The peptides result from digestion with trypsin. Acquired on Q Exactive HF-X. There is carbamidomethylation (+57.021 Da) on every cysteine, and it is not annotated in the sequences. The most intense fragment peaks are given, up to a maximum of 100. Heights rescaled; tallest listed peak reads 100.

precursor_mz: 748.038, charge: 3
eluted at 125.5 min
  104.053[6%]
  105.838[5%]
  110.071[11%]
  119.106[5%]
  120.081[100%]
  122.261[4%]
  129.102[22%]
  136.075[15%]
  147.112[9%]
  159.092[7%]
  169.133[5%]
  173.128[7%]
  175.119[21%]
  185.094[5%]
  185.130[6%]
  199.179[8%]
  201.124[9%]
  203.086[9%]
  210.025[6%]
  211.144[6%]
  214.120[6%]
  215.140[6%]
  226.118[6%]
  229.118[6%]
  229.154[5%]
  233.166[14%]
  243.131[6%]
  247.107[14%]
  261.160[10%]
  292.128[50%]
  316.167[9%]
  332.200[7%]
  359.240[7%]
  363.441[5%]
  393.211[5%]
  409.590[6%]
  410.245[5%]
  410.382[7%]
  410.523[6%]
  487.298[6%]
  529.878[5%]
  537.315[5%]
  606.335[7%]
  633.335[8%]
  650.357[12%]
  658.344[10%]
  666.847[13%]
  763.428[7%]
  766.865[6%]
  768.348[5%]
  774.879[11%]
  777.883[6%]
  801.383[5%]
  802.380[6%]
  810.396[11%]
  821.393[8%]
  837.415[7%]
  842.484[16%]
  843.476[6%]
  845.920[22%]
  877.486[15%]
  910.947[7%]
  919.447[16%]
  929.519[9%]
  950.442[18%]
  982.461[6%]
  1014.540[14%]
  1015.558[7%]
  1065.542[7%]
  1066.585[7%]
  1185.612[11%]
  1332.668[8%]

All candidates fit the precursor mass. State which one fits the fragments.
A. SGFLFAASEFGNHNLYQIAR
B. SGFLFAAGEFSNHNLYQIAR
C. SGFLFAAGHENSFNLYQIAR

Answer: A
How many b and y ions does each candidate match? 14 for A, 11 for B and 10 for C.

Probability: 0.99
Ions assigned: 110.071 -> immonium H; 120.081 -> immonium F; 136.075 -> immonium Y; 175.119 -> y1; 233.166 -> int. FL-28; 261.160 -> int. FL; 292.128 -> b3; 359.240 -> y3; 487.298 -> y4; 633.335 -> y5-17; 650.357 -> y5; 666.847 -> y11^2; 774.879 -> y13^2; 801.383 -> y14-18^2; 810.396 -> y14^2; 837.415 -> y15-17^2; 845.920 -> y15^2; 877.486 -> y7; 910.947 -> y16-17^2; 919.447 -> y16^2; 1014.540 -> y8; 1185.612 -> y10; 1332.668 -> y11